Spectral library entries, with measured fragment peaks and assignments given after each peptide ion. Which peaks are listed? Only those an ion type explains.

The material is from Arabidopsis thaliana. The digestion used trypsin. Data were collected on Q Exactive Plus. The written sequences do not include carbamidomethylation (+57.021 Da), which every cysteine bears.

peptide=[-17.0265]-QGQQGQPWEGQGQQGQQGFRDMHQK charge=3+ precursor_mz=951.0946
[256.14,2.9] int(PW-CO); [257.12,4.4] int(QQ); [269.12,3.7] a3; [275.17,5.4] y2; [280.09,3.0] b3-NH3; [284.14,5.6] int(PW)
[297.12,53.7] b3; [314.15,29.1] int(GQQ); [408.15,9.8] b4-NH3; [412.23,3.1] y3; [413.18,5.5] int(PWE); [425.18,34.0] b4
[465.17,9.1] b5-NH3; [482.20,36.8] b5; [543.27,10.3] y4; [593.23,6.4] b6-NH3; [610.26,9.5] b6; [666.32,5.0] y11(2+)
[730.34,3.1] y12(2+); [814.39,3.5] y6; [822.88,7.0] y14(2+); [906.92,4.4] y16-NH3(2+); [915.43,24.9] y16(2+); [970.94,4.9] y17-H2O(2+)
[979.95,16.1] y17(2+); [1018.49,3.6] y8; [1072.99,5.8] y18(2+); [1112.51,9.5] y19-H2O(2+); [1113.01,24.4] y19-NH3(2+); [1121.52,100.0] y19(2+)
[1146.55,3.3] y9; [1177.03,4.9] y20-NH3(2+); [1205.54,3.3] y21-NH3(2+); [1214.07,11.4] y21(2+); [1331.64,5.3] y11; [1644.77,3.4] y14
Posterior probability: 0.99

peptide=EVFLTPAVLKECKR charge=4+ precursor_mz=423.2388
[120.08,100.0] F immonium; [175.12,25.5] y1; [201.12,26.1] a2; [211.11,6.3] b2-H2O; [229.12,12.6] b2; [268.16,13.7] int(PAV)
[358.17,8.0] b3-H2O; [360.69,7.6] y5(2+); [367.54,9.4] y9(3+); [376.18,12.8] b3; [417.24,30.2] y6(2+); [466.77,20.9] y7(2+)
[502.29,29.2] y8(2+); [550.82,48.4] y9(2+); [592.28,18.8] y4; [601.34,13.4] y10(2+); [720.38,19.3] y5; [833.46,14.7] y6
Posterior probability: 0.99

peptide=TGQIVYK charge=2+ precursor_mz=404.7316
[72.08,65.8] V immonium; [74.06,100.0] a1; [84.04,25.5] Q-NH3 immonium; [84.08,52.4] K-NH3 immonium; [86.10,91.4] L/I immonium; [101.07,30.7] Q immonium
[129.10,85.5] y1-H2O; [130.09,25.9] y1-NH3; [131.08,23.6] a2; [136.08,28.7] Y immonium; [147.11,56.4] y1; [159.08,28.2] b2
[185.17,12.7] int(IV-CO); [186.09,9.7] int(GQ); [213.16,6.8] int(IV); [287.13,18.0] b3; [292.17,5.1] y2-H2O; [299.17,8.9] int(GQI)
[310.18,42.5] y2; [409.24,20.4] y3; [522.33,17.4] y4; [633.36,8.6] y5-NH3; [650.39,8.7] y5; [690.38,5.4] y6-NH3
[707.41,12.9] y6
Posterior probability: 0.99

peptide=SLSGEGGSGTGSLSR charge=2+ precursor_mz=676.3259
[102.06,21.6] E immonium; [173.13,100.0] a2; [175.12,23.7] y1; [201.12,49.8] b2; [262.15,18.3] y2; [288.15,14.8] b3
[764.39,20.6] y8; [821.41,26.8] y9; [878.43,68.8] y10; [1007.47,16.3] y11; [1064.49,24.1] y12; [1151.52,41.3] y13
Posterior probability: 0.99

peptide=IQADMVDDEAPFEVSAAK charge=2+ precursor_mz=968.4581
[147.11,20.8] y1; [218.15,16.2] y2; [225.12,24.9] b2-NH3; [242.15,100.0] b2; [313.19,16.2] b3; [315.13,44.6] int(QAD)
[318.11,15.4] int(ADM); [374.17,26.5] int(PFE); [376.22,43.3] y4; [428.21,28.3] b4; [446.17,19.7] int(QADM); [473.24,15.2] int(PFEV)
[475.29,26.4] y5; [559.26,14.9] b5; [604.33,12.4] y6; [848.45,95.8] y8; [919.49,37.4] y9; [1048.54,15.6] y10
[1163.55,29.2] y11; [1278.59,81.2] y12; [1377.67,41.6] y13; [1623.72,19.1] y15; [1694.77,34.7] y16; [1695.78,52.0] y16+i
Posterior probability: 0.99